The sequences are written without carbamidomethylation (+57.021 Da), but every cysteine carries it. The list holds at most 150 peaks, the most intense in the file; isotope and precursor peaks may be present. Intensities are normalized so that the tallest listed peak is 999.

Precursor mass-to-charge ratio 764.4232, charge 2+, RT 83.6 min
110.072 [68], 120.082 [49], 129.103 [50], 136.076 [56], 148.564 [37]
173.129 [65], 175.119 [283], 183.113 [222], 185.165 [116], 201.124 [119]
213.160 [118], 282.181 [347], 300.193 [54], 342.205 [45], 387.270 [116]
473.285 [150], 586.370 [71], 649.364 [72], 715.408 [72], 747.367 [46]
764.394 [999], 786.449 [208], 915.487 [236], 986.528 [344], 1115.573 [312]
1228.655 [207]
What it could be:
* VTVLEAEAELGGAIR - confident, 99%
PTMs: none | Molecular formula: C66H114N18O23 | Error: +0.9 ppm | Intensity explained: 67% | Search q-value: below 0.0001 | Order taken from the database: V1-T2, G11-I14
Assignments: a2 = 173.129, y1 = 175.119, b2-H2O = 183.113, int. VL-CO = 185.165, b2 = 201.124, int. VL = 213.160, b3-H2O = 282.181, b3 = 300.193, int. VLE = 342.205, y5 = 473.285, y6 = 586.370, y7 = 715.408, y8 = 786.449, y9 = 915.487, y10 = 986.528, y11 = 1115.573, y12 = 1228.655

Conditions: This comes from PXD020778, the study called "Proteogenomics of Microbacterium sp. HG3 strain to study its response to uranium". organism=Microbacterium sp. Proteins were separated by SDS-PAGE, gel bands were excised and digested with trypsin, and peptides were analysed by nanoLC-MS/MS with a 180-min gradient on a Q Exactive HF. The sample: strain: HG3. For digestion, trypsin was used. Measurements were performed with Q Exactive HF as the instrument.